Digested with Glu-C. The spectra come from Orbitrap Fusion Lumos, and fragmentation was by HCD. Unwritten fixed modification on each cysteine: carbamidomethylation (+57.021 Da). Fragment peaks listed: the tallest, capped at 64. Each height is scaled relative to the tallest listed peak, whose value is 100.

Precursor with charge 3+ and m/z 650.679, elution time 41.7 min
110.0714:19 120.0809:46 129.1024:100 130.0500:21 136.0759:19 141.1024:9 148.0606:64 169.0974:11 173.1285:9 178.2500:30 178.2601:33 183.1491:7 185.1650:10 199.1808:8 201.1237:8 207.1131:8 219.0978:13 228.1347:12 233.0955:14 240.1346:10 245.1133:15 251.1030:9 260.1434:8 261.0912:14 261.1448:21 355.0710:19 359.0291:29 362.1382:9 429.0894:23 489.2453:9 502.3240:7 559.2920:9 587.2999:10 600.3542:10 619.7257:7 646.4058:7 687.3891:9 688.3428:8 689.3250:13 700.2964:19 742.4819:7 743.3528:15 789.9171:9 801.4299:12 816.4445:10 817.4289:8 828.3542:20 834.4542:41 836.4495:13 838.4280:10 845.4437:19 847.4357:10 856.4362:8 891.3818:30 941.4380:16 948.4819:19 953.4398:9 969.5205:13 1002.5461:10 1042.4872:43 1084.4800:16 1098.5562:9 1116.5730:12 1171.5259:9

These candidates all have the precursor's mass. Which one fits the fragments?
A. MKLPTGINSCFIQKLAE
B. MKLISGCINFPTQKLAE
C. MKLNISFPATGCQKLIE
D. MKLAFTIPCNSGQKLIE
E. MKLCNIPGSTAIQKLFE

(C)
Matched b and y fragment ions: 3 for A, 3 for B, 12 for C, 5 for D and 3 for E.

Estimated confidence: secure, 99%
Fragment assignments: 148.06: y1; 120.08: imm(F); 834.45: b7; 130.05: y1-H2O; 261.14: y2; 845.44: b15^2; 948.48: y8; 1116.57: y10; 1002.55: b9; 816.44: b7-H2O; 600.35: b5; 847.44: y7; 687.39: b6; 1098.56: y10-H2O; 817.43: b7-NH3; 260.14: b2; 502.32: y4